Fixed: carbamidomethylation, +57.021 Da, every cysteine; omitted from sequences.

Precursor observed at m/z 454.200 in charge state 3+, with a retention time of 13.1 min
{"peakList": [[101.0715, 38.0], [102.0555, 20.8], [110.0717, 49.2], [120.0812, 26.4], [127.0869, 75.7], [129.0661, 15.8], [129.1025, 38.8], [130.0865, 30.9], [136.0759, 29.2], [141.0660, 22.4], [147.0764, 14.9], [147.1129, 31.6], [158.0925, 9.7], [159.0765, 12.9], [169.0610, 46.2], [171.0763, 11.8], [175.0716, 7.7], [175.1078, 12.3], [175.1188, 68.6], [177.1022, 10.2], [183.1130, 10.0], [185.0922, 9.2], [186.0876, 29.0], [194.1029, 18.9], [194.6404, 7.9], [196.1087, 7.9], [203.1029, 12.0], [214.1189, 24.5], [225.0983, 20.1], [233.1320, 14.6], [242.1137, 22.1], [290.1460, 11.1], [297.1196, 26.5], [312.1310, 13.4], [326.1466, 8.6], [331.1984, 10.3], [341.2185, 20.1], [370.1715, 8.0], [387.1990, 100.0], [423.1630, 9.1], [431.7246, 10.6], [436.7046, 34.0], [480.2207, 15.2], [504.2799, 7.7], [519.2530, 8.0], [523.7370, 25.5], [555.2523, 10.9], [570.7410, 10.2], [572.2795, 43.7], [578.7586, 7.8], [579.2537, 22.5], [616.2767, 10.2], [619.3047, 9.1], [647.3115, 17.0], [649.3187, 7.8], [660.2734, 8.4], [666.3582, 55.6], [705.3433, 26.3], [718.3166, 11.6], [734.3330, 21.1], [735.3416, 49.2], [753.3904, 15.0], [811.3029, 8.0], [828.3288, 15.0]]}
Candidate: Q(+0.98)GQSSHYGQPDR, probability 0.65; QGQ(+0.98)SSHYGQPDR, probability 0.30
The site of the modification is ambiguous.
Protein's organism: Homo sapiens
Measured neutral mass: 1359.578 Da
Marked peaks under the best match: 101.0715 [Imm-Q]; 102.0555 [a1]; 110.0717 [Imm-H]; 136.0759 [Imm-Y]; 147.0764 [int SS-CO]; 158.0925 [y1-NH3]; 159.0765 [a2]; 169.0610 [b2-H2O]; 175.0716 [int SS]; 175.1188 [y1]; 186.0876 [int GQ]; 194.1029 [y3^2]; 225.0983 [int SH]; 290.1460 [y2]; 297.1196 [b3-H2O]; 312.1310 [int SSH]; 370.1715 [y3-NH3]; 387.1990 [y3]; 436.7046 [y7^2]; 480.2207 [y8^2]; 523.7370 [y9^2]; 555.2523 [y5-NH3]; 572.2795 [y5]; 578.7586 [y10-H2O^2]; 579.2537 [y10-NH3^2]; 616.2767 [y11^2]; 718.3166 [y6-NH3]; 735.3416 [y6]; 828.3288 [b8-H2O]

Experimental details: The biological material was derived from Homo sapiens. The protease here was trypsin. Fragmentation used: HCD.